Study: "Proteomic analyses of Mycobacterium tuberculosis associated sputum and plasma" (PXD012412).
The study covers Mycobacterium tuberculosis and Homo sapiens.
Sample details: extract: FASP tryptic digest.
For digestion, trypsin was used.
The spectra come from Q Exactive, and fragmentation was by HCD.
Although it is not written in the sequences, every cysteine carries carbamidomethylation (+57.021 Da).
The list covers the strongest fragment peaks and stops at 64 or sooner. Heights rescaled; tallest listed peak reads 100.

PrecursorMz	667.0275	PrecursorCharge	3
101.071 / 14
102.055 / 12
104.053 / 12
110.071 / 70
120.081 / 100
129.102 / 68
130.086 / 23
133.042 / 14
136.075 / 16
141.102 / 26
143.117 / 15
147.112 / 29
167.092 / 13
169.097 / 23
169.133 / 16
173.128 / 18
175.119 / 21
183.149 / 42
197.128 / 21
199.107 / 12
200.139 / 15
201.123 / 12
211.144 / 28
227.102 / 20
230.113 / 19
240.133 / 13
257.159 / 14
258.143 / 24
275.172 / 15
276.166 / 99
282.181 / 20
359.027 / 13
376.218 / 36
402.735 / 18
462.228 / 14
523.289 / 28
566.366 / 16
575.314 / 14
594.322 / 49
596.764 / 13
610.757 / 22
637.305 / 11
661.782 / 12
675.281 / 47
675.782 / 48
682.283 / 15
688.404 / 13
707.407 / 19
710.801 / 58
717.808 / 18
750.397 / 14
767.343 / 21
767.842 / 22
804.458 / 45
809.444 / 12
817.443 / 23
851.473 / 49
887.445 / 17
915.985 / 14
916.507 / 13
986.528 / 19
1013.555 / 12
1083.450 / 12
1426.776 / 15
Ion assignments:
y1 +R: 175.119
y2 +T: 276.166
y4 +AD: 462.228
y5 +L: 575.314
y6 +L: 688.404
y7 +E: 817.443
y8 +V: 916.507
y9 +P: 1013.555
y15++: 851.473
y16++ +E: 915.985
b2 +AP: 169.097
b9: 986.528
a2: 141.102
imm E: 102.055
First choice: APEPLELTLPVELLADTR and a sodium ion in place of a proton (+21.982 Da), position not fixed by the fragments
Estimated confidence: high, 90%
From protein: BPI fold-containing family B member 2 (BPIFB2, Q8N4F0)
Taxon: Homo sapiens
Precursor neutral mass: 1998.061 Da